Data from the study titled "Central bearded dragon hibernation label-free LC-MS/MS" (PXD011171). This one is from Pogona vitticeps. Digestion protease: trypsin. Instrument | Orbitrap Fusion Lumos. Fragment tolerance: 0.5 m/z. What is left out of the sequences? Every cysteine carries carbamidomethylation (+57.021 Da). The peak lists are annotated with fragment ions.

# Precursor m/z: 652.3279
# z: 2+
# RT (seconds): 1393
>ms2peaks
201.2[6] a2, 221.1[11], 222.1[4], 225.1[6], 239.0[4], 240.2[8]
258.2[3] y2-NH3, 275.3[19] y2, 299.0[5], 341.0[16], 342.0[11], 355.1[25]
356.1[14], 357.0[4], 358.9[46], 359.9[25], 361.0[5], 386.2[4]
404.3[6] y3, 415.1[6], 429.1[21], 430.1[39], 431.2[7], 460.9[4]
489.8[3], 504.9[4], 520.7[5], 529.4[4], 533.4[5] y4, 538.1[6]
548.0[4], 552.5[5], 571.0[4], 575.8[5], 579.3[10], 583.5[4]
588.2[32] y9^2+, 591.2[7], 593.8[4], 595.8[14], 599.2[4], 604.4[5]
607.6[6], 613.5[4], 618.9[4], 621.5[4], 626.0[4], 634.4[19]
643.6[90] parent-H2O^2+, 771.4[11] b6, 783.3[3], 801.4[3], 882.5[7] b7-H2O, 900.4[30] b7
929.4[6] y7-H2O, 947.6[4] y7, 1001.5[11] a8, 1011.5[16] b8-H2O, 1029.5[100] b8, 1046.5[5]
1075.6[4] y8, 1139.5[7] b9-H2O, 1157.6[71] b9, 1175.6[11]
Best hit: EVQREEEEKK, probability 0.99
Mods: none; Molecular formula: C53H90N16O22; Mass error: -0.2 ppm; Share of listed intensity explained: 51%; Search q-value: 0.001; Source protein: Myosin-binding protein C, fast-type isoform X1 (MYBPC2, A0A6J0UT60); Residues: 191-200; Organism: Pogona vitticeps